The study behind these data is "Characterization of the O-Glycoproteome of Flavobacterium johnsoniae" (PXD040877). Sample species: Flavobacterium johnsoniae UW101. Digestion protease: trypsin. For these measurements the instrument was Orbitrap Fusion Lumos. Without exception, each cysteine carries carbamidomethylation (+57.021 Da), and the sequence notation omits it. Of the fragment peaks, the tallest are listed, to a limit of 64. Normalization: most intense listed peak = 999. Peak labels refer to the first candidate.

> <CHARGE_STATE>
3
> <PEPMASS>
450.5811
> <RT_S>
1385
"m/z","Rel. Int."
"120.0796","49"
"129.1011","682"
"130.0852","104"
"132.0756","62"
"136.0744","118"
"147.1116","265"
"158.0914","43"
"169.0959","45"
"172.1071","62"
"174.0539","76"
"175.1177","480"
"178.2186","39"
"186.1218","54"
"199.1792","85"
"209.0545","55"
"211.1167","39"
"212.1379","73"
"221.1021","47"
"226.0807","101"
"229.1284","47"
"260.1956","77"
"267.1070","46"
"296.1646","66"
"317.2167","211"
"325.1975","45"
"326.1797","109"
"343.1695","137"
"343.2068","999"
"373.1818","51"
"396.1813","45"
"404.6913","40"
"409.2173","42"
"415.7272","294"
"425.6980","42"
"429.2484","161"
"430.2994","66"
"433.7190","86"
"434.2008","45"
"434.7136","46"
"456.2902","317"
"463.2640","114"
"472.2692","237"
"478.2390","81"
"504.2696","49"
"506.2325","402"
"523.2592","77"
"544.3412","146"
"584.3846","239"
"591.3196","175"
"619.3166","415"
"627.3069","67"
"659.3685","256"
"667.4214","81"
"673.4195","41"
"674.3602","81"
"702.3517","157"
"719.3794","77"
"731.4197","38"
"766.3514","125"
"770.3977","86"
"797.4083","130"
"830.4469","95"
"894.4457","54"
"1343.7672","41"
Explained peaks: Imm-Y at 136.0744, y1-17 at 158.0914, PA internal at 169.0959, y3^2+ at 172.1071, y1 at 175.1177, b2-17 at 211.1167, y2-17 at 229.1284, y3-18 at 325.1975, y3-17 at 326.1797, b3 at 343.1695, y3 at 343.2068, precursor-64^3+ at 429.2484, y4 at 456.2902, a4 at 478.2390, b8^2+ at 504.2696, b4 at 506.2325, y5 at 584.3846, a5 at 591.3196, b5 at 619.3166, y6-64 at 667.4214, b6-64 at 702.3517, y6 at 731.4197, b6 at 766.3514, b7-64 at 830.4469, b7 at 894.4457
Peptide matches: {"ARDYLM[Oxidation]KLPAR": "firm, 99%"}
Modifications: oxidation on M6 | Elemental formula: C59H100N18O16S | Monoisotopic mass: 1348.7285 Da | Precursor error: -5.2 ppm | Bond coverage: 7 of 10